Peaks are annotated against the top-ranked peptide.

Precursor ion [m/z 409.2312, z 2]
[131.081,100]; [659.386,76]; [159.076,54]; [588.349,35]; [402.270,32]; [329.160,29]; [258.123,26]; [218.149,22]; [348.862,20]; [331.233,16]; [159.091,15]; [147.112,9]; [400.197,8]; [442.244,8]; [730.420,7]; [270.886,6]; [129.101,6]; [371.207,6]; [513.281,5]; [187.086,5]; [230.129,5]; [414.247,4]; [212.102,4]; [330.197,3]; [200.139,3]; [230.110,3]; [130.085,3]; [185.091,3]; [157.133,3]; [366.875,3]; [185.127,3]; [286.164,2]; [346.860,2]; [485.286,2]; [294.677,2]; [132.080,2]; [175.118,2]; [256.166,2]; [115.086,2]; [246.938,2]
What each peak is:
147.112: y1
218.149: y2
331.233: y3
402.270: y4
588.349: y5
294.677: y5^2
659.386: y6
330.197: y6^2
730.420: y7
159.076: b2
230.110: b3
129.101: y1-18
130.085: y1-17
200.139: y2-18
286.164: y5-17^2
212.102: b3-18
131.081: a2
157.133: int(AI-28)
185.127: int(AI)
230.129: int(AW-28)
256.166: int(AIA)
258.123: int(AW)
329.160: int(AAW)
371.207: int(WAI)
400.197: int(AAWA)
442.244: int(AWAI)
159.091: imm. W
Candidate: SAAWAIAK (very high)
Modified residues: none | Chemical formula: C38H60N10O10 | Precursor mass error: -1.9 ppm | Stretches of unproven order: none

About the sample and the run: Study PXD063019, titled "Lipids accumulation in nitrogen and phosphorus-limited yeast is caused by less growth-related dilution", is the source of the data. The study's record names Yarrowia lipolytica and Rhodotorula toruloides. Peptides were produced with trypsin as the protease. Fragmentation was carried out by HCD.